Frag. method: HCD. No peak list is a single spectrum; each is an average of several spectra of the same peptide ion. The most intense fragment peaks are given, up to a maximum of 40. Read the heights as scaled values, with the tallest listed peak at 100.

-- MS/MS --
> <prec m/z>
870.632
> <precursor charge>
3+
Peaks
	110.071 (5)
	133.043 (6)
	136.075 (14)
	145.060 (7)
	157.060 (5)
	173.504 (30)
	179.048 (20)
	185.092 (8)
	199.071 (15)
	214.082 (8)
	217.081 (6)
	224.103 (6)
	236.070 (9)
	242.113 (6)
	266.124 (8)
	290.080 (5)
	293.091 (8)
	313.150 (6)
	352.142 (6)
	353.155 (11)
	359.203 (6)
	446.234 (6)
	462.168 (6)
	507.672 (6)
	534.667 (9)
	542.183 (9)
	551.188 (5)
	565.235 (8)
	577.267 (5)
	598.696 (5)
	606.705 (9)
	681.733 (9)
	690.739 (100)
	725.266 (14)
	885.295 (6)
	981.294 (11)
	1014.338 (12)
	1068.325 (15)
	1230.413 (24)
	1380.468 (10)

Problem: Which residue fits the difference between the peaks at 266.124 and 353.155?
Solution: The two peaks differ by 87.031; this matches serine (S), residue mass 87.032.

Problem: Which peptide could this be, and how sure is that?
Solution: HQSPDC[Carbamidomethyl]C[Carbamidomethyl]ESEPSGASGC[Carbamidomethyl]C[Carbamidomethyl]HSSGGC[Carbamidomethyl]
Chance of being right: 99%

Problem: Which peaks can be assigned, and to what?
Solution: imm(H) 110.071 | imm(C(cam)) 133.043 | SG internal 145.060 | y1 179.048 | SP internal 185.092 | ES-H2O internal 199.071 | ES internal 217.081 | PSG-H2O internal 224.103 | y2 236.070 | PSG internal 242.113 | b2 266.124 | C[Carbamidomethyl]E internal 290.080 | y3 293.091 | QSP internal 313.150 | b3 353.155 | b8++ 507.672 | y10++ 534.667 | b9-H2O++ 542.183 | b9++ 551.188 | b5 565.235 | y12++ 598.696 | b10-H2O++ 606.705 | y14-H2O++ 681.733 | y14++ 690.739 | b6 725.266 | b7 885.295 | y9 981.294 | b8 1014.338 | y10 1068.325 | b10 1230.413 | y14 1380.468